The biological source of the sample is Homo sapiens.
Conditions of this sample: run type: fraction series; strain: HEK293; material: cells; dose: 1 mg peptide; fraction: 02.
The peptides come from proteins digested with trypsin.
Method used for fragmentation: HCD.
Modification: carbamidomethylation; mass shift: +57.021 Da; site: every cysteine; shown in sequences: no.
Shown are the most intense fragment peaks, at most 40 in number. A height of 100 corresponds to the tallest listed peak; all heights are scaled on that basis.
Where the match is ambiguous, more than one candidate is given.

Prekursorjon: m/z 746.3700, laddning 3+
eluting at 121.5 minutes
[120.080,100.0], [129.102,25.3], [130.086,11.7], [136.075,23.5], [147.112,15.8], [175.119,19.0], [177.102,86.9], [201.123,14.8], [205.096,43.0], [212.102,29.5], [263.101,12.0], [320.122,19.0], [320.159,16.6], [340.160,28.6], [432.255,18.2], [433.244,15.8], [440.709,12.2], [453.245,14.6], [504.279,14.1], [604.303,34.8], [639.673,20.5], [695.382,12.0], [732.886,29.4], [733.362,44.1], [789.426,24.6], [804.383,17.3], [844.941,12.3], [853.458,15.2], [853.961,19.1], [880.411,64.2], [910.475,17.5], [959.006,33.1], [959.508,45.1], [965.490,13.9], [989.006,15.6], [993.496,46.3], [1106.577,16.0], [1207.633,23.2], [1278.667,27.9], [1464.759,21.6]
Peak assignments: 147.112: y1 +K, 432.255: y3 +RE, 604.303: y5 +GD, 880.411: y7 +FE, 440.709: y7^2+, 993.496: y8 +L, 1106.577: y9 +L, 1207.633: y10 +T, 1278.667: y11 +A, 1464.759: y13 +SV, 732.886: y13^2+, 789.426: y14^2+ +L, 853.458: y15^2+ +Q, 959.508: y17^2+ +PN(deam), 205.096: b2 +GF, 320.122: b3 +D, 129.102: y1-H2O, 130.086: y1-NH3, 844.941: y15-NH3^2+, 177.102: a2, 201.123: int(LS), 263.101: int(FD), 120.080: Imm-F, 853.961: y15^2+ isotope
Putative peptide: GFDPN(deam)QLSVATLLFEGDREK
Chance of being right: 0.75
Lower-ranked matches: GFDPNQLSVATLLFEGDREK via the M+1 peak (prob. 0.15); GFDPNQ(deam)LSVATLLFEGDREK (prob. 0.10)
From protein: Alkyldihydroxyacetonephosphate synthase, peroxisomal (AGPS, O00116) | Location: 457-476 | Organism: Homo sapiens